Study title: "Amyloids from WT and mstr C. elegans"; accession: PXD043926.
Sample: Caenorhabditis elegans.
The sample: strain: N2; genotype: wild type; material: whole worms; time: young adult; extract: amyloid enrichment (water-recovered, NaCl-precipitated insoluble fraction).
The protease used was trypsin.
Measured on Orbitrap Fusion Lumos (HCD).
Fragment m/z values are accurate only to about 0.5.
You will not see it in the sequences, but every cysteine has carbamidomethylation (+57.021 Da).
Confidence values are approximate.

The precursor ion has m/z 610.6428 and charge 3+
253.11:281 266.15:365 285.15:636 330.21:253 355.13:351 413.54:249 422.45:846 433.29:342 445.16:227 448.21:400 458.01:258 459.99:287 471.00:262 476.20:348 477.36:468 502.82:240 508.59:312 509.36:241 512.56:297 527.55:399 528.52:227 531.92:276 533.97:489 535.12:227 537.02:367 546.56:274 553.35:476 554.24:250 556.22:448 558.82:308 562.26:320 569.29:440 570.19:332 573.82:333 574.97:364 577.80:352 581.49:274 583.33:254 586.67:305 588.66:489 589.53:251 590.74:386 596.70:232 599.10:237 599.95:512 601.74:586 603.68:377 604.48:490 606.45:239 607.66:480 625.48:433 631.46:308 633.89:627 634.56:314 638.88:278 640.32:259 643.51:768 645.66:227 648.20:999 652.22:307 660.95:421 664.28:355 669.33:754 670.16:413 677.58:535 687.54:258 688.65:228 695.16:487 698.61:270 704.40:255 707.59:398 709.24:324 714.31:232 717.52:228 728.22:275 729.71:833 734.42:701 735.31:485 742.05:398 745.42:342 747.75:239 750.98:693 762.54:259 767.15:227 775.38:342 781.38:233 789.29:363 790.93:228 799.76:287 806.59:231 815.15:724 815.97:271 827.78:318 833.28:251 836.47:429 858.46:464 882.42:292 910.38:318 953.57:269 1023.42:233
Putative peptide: ASGNYATVIAHNPDTK(carb)K, probability 0.70 or ASGNYATVIAHNPDTKK(carb), probability 0.20
Too few site-determining ions to place the modification firmly.
Source protein: Large ribosomal subunit protein uL2 (rpl-8, Q9XVF7); Location: 129-145; Measured neutral mass: 1828.907 Da
Identified fragments for the leading candidate: y12^2+ = 669.33 | y13^2+ = 750.98 | y11^2+ = 633.89 | y9^2+ = 533.97 | y8^2+ = 477.36 | y15^2+ = 836.47 | y6 = 745.42 | y5 = 631.46 | y7 = 882.42 | y8 = 953.57 | y10^2+ = 583.33 | b4 = 330.21